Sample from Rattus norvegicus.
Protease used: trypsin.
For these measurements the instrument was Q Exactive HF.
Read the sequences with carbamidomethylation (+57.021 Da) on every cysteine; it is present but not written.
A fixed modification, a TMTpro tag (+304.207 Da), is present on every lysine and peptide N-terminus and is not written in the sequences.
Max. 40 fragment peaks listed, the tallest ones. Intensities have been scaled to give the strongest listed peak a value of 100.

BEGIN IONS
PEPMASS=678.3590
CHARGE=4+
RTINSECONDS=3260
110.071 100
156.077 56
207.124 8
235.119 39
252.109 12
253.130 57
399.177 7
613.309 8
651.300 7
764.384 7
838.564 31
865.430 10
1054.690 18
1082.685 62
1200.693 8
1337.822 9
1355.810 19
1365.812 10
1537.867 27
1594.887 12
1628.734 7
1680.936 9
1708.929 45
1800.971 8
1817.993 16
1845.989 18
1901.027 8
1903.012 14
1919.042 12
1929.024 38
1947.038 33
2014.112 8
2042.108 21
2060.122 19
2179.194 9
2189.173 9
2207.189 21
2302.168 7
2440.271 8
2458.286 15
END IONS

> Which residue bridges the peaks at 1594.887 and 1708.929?
The difference is 114.042, which corresponds to asparagine (N), residue mass 114.043.

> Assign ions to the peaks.
H immonium = 110.071; y1 = 156.077; y2-H2O = 235.119; internal NH = 252.109; y2 = 253.130; internal FHN = 399.177; y5 = 651.300; y6 = 764.384; b2 = 838.564; y7 = 865.430; a4 = 1054.690; b4 = 1082.685; a6 = 1337.822; b6 = 1365.812; b8 = 1537.867; b9 = 1594.887; y14 = 1628.734; a10 = 1680.936; b10 = 1708.929; a11 = 1817.993; b11 = 1845.989; a12 = 1919.042; b12-H2O = 1929.024; b12 = 1947.038; b13-H2O = 2042.108; b13 = 2060.122; a14 = 2179.194; b14-H2O = 2189.173; b14 = 2207.189; b16-H2O = 2440.271; b16 = 2458.286

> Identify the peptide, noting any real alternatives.
TKPFPWGDGNHTLFHNPH
Probability: 0.99
Other possibilities: -

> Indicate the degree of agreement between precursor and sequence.
The calculated m/z comes out at 678.3588, for an error of +0.3 ppm.